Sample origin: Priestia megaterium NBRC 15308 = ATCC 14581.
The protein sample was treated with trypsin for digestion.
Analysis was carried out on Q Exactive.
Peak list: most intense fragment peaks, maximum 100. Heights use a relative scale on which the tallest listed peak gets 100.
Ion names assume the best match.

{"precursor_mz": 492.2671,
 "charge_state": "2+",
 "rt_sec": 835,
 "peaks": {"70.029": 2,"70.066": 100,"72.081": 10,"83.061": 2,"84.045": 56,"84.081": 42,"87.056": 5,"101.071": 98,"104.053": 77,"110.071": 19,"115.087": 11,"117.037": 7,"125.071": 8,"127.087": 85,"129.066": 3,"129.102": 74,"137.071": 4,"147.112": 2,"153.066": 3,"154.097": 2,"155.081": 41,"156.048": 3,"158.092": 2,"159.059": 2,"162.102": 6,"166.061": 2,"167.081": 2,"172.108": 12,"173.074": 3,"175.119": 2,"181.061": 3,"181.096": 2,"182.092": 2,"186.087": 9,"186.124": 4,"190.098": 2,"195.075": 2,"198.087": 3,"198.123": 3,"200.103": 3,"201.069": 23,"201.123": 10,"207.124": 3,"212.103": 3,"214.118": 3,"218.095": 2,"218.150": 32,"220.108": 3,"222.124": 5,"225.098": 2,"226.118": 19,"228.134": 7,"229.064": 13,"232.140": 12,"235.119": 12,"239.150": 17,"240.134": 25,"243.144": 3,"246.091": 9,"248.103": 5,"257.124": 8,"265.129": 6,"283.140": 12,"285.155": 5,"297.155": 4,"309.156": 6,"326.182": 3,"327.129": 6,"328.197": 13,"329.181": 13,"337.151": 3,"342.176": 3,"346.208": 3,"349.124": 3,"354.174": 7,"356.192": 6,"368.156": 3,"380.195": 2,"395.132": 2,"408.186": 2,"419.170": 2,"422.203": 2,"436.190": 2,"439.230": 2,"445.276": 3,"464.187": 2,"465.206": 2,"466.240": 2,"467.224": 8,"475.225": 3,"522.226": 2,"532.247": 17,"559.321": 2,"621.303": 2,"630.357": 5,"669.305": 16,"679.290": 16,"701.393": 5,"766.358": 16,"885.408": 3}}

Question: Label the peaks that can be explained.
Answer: 70.066: imm. P | 72.081: imm. V | 84.045: imm. Q-NH3 | 84.081: imm. K-NH3 | 87.056: imm. N | 101.071: imm. Q | 127.087: a2 | 137.071: b2-H2O | 155.081: b2 | 201.123: y2-NH3 | 218.150: y2 | 257.124: internal AAN | 265.129: b3-H2O | 283.140: b3 | 285.155: internal ANV | 297.155: internal PQA | 326.182: a4 | 328.197: y3-H2O | 329.181: y3-NH3 | 337.151: b4-NH3 | 342.176: internal NVQ | 346.208: y3 | 354.174: b4 | 356.192: internal AANV | 408.186: b5-NH3 | 439.230: b9-NH3++ | 445.276: y4 | 522.226: b6-NH3 | 559.321: y5 | 621.303: b7-NH3 | 630.357: y6 | 701.393: y7

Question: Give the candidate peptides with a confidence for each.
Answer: GPQAANVQKA
Certainty: 99%
Next best: n/a

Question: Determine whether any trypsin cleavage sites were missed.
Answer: 1; cleavage was missed after K9.

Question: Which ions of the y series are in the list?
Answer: y2, y3, y4, y5, y6 and y7.